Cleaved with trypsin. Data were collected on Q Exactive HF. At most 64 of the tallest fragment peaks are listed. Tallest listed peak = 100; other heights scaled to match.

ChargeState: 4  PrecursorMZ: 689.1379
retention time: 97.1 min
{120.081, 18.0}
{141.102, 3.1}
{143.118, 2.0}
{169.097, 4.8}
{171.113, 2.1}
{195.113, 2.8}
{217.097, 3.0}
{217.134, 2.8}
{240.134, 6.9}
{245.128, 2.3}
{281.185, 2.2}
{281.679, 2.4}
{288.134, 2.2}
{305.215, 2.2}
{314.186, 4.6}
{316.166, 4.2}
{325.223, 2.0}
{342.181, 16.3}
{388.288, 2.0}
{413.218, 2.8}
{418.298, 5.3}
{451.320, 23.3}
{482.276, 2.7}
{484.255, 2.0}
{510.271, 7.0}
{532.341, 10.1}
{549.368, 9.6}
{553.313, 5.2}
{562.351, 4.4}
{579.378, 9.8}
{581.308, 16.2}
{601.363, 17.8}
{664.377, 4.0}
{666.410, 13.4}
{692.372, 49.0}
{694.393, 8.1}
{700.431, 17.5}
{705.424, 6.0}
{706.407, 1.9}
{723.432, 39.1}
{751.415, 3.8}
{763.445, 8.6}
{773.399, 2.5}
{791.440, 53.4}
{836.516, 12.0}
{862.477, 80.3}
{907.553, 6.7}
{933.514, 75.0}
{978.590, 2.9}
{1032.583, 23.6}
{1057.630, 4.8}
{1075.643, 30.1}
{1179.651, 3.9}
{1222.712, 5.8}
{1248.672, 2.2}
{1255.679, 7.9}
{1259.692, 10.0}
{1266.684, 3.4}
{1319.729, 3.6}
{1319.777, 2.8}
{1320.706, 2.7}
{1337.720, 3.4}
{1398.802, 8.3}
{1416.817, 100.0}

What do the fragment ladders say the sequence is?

The neutral mass is 2752.522 Da for the 4+ precursor at m/z 689.1379.

y series (read from the C-terminus; start 19.018, water plus a proton):
y1 451.320: +432.302 = K(+304.21)
y2 579.378: +128.058 = Q
y3 666.410: +87.032 = S
y4 723.432: +57.022 = G
y5 836.516: +113.084 = L/I
y6 907.553: +71.037 = A
y7 978.590: +71.037 = A
y8 1075.643: +97.053 = P
y9 1222.712: +147.069 = F
y11 1416.817: +194.105 = perhaps P + P
Whole peptide (MH+) minus the last y ion: 1336.71 = a gap, not read here

With a proton (1.007) as the starting point, the b ladder from the N-terminus reads:
b1 418.298: +417.291 = L/I with the terminal +304.21
b2 532.341: +114.043 = N
b3 692.372: +160.031 = C(+57.02)
b4 791.440: +99.068 = V
b5 862.477: +71.037 = A
b6 933.514: +71.037 = A
b7 1032.583: +99.069 = V
b8 1179.651: +147.068 = F
b9 1266.684: +87.033 = S
b10 1337.720: +71.036 = A

The steps fix [+304.2071]-LNC[+57.0215]VAAVFSA[194.105]FPAALGSQK[+304.2071], where a mass stands for residues that they leave open. L = Leu or Ile.

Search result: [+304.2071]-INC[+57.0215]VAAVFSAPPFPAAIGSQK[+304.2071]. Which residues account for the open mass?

The gap of 194.105 is PP, calculated 194.106.
Its calculated mass is 2752.523 Da, and the precursor gives 2752.522.

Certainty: 99%
Fragment assignments: 120.081 = immonium F, 141.102 = AP-CO internal, 143.118 = VA-CO internal, 169.097 = AP internal, 171.113 = VA internal, 195.113 = PP internal, 217.134 = PF-CO internal, 240.134 = PAA internal, 245.128 = PF internal, 281.679 = y2-NH3++, 305.215 = whole tag, 316.166 = FPA internal, 342.181 = PPF internal, 413.218 = APPF internal, 418.298 = b1+, 451.320 = y1+, 484.255 = PFPAA internal, 510.271 = PPFPA internal, 532.341 = b2+, 562.351 = y2-NH3+, 579.378 = y2+, 581.308 = PPFPAA internal, 664.377 = a3+, 666.410 = y3+, 692.372 = b3+, 705.424 = y4-H2O+, 706.407 = y4-NH3+, 723.432 = y4+, 763.445 = a4+, 791.440 = b4+, 836.516 = y5+, 862.477 = b5+, 907.553 = y6+, 933.514 = b6+, 978.590 = y7+, 1032.583 = b7+, 1057.630 = y8-H2O+, 1075.643 = y8+, 1179.651 = b8+, 1222.712 = y9+, 1248.672 = b9-H2O+, 1266.684 = b9+, 1320.706 = b10-NH3+, 1337.720 = b10+, 1398.802 = y11-H2O+, 1416.817 = y11+